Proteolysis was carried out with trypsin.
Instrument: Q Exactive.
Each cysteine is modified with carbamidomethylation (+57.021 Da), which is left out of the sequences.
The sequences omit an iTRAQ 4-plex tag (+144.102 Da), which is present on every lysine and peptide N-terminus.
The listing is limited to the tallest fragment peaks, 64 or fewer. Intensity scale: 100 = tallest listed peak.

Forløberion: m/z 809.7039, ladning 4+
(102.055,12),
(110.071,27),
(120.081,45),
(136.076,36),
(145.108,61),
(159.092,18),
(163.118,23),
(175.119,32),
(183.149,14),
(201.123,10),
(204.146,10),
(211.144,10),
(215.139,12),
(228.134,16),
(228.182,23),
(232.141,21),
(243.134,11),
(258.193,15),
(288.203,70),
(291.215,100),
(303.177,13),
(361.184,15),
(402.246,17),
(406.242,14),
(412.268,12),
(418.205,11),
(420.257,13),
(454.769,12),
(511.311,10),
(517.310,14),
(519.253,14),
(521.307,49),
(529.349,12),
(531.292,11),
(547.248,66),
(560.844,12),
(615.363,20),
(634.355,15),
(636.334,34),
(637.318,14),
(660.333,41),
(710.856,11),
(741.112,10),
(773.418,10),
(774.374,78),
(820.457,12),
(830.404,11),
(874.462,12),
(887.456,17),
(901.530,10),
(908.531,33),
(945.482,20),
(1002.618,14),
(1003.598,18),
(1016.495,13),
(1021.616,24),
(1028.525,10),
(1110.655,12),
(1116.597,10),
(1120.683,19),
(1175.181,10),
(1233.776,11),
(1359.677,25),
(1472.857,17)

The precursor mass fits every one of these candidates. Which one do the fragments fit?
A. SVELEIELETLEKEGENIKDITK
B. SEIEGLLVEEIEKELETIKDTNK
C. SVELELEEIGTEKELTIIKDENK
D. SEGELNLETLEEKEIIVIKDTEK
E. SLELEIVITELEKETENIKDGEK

The answer is SEGELNLETLEEKEIIVIKDTEK, option D.

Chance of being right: 99%
Annotated peaks: 102.055 (immonium E) | 145.108 (cleaved tag) | 204.146 (a1) | 215.139 (TL internal) | 228.134 (LN internal) | 232.141 (b1) | 243.134 (EL internal) | 291.215 (y1) | 361.184 (b2) | 402.246 (y2-H2O) | 418.205 (b3) | 420.257 (y2) | 454.769 (y5 2+) | 511.311 (y6 2+) | 519.253 (a4) | 521.307 (y3) | 531.292 (EEK internal) | 547.248 (b4) | 560.844 (y7 2+) | 636.334 (y4) | 660.333 (b5) | 774.374 (b6) | 887.456 (b7) | 908.531 (y5) | 945.482 (b14 2+) | 1003.598 (y13 2+) | 1016.495 (b8) | 1021.616 (y6) | 1110.655 (y15 2+) | 1120.683 (y7) | 1175.181 (y16 2+) | 1233.776 (y8) | 1359.677 (b11)